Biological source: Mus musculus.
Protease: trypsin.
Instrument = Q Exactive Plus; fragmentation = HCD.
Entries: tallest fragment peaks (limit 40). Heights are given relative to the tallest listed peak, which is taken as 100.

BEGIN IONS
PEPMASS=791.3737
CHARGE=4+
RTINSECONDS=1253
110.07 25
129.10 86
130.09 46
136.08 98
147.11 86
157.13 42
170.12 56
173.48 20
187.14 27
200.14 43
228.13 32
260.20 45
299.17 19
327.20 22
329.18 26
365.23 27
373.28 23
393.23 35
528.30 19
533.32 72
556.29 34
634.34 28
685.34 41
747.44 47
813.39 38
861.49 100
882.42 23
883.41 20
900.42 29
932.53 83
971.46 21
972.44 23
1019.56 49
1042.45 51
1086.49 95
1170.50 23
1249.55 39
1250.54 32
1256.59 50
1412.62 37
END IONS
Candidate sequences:
- AIAHYEQSADYYKGEESNSSANK[hydroxyisobutyryl]C[Carbamidomethyl]LLK: 0.90
Mods: hydroxyisobutyrylation on K23 and carbamidomethylation on C24
Chemical formula: C136H208N36O49S
Theoretical neutral mass: 3161.4612 Da
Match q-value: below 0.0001
Order not shown by the fragments: A1-H4, K13-S19
Assigned peaks: 147.11 y1; 260.20 y2; 373.28 y3; 187.14 y3++; 533.32 y4; 747.44 y5; 861.49 y6; 932.53 y7; 1019.56 y8; 393.23 b4; 556.29 b5; 685.34 b6; 813.39 b7; 900.42 b8; 971.46 b9; 1086.49 b10; 1249.55 b11; 1412.62 b12; 129.10 y1-H2O; 130.09 y1-NH3; 882.42 b8-H2O; 883.41 b8-NH3; 157.13 a2; 365.23 a4; 528.30 a5; 329.18 internal NK[hydroxyisobutyryl]; 110.07 H immonium; 136.08 Y immonium